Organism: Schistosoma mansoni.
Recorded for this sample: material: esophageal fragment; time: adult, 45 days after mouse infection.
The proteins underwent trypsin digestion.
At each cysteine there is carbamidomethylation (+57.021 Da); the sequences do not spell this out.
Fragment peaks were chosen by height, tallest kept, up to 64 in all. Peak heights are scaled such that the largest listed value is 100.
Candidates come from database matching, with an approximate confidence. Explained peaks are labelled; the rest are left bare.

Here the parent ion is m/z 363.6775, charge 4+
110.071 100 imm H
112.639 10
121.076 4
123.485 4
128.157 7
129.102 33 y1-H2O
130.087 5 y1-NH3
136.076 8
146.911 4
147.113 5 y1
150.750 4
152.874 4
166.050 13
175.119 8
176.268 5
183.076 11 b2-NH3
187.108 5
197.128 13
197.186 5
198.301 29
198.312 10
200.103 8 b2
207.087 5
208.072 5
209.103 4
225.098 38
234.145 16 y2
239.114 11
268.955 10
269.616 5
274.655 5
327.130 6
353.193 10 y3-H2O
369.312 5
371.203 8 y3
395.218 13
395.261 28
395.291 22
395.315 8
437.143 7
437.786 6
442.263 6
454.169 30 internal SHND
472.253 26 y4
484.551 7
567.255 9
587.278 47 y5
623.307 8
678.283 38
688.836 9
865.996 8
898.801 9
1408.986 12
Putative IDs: {"AQLSHNDVDTHSK": 0.99}
Modifications: none; Theoretical neutral mass: 1450.6801 Da; Error: +0.6 ppm; Intensity explained: 42%; Cleavages seen: 6 of 12